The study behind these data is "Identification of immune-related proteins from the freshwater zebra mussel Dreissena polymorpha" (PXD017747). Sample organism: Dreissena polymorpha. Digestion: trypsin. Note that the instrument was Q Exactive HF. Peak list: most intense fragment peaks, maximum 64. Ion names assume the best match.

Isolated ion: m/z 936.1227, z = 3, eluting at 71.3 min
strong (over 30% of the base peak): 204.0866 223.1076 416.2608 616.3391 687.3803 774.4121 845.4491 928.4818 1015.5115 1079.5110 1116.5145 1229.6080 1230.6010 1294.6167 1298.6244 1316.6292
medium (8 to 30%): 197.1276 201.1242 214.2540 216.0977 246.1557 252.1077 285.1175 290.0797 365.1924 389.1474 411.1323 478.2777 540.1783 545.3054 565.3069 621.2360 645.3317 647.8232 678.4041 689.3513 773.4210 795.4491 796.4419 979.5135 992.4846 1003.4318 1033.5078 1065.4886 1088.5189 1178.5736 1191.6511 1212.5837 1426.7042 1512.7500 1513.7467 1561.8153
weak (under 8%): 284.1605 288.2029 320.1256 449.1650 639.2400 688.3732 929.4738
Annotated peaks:
288.2029,y2
416.2608,y4
545.3054,y5
616.3391,y6
687.3803,y7
992.4846,y10
1079.5110,y11
1294.6167,y13
411.1323,b3
540.1783,b4
639.2400,b5
1003.4318,b9
1116.5145,b10
1229.6080,b11
1316.6292,b12
1512.7500,b14
621.2360,b5-H2O
1298.6244,b12-H2O
223.1076,a2
1088.5189,a10
252.1077,GGH internal
284.1605,SPV internal
365.1924,LGGH internal
389.1474,C(+57.02)EV internal
1230.6010,b11 iso1
1513.7467,b14 iso1
Candidate sequences:
1. SYC(+57.02)EVLGGHLLSPVSQSM(+31.99)AAAAEGALR, probability 0.85
2. anything else, probability 0.15
PTMs: carbamidomethylation on C3 and dioxidation on M18
Calculated mass: 2805.3426 Da
Share of listed intensity explained: 47%
Bond coverage: 15 of 26
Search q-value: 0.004
Observed mass: 2805.346 Da